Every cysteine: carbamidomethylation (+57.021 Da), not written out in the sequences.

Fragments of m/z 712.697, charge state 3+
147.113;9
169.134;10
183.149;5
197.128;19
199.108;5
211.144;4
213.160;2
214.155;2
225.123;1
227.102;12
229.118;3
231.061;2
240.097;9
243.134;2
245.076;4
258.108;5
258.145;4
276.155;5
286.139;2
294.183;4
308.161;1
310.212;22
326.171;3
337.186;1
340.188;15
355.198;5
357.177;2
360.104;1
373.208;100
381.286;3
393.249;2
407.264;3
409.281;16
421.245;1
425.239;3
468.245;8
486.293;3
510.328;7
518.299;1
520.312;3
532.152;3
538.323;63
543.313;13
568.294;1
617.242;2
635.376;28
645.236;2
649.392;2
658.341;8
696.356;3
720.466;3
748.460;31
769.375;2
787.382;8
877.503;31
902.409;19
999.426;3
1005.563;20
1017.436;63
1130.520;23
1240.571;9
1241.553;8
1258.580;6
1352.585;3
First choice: PVIVEPLEQLDDEDGLPEK via the M+1 peak
How sure: 0.90
Next best: -
Modifications: none
Calculated monoisotopic mass: 2134.0681 Da
Cleavages seen: 17 of 18
What each peak is: 147.113 [y1+], 169.134 [a2+], 183.149 [int PL-CO], 197.128 [b2+], 199.108 [int EP-CO], 211.144 [int PL], 213.160 [int VI], 225.123 [int LE-H2O], 227.102 [int EP], 229.118 [int VE], 231.061 [int DD], 240.097 [int EQ-H2O], 243.134 [int LE], 245.076 [int DE], 258.108 [int EQ], 258.145 [y2-H2O+], 276.155 [y2+], 286.139 [int DGL], 308.161 [int VEP-H2O], 310.212 [b3+], 326.171 [int VEP], 340.188 [int EPL], 355.198 [y3-H2O+], 357.177 [int QLD], 360.104 [int DDE], 373.208 [y3+], 381.286 [a4+], 409.281 [b4+], 468.245 [int PLEQ], 486.293 [y4+], 510.328 [a5+], 520.312 [b5-H2O+], 538.323 [b5+], 543.313 [y5+], 635.376 [b6+], 658.341 [y6+], 696.356 [int PLEQLD], 720.466 [a7+], 748.460 [b7+], 769.375 [y7-H2O+], 787.382 [y7+], 877.503 [b8+], 902.409 [y8+], 999.426 [y9-H2O+], 1005.563 [b9+], 1017.436 [y9+], 1130.520 [y10+], 1240.571 [y11-H2O+], 1241.553 [y11-NH3+], 1258.580 [y11+]

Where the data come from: Biological source: Mus musculus. Experimental condition: material: RNA pull-down eluate from differentiated neuronal cell lysate; extract: desthiobiotinylated RNA affinity purification. The protein sample was treated with trypsin for digestion. These spectra were measured on Q Exactive HF. Where isotope peaks gave a fragment's charge, it was converted to its singly charged m/z.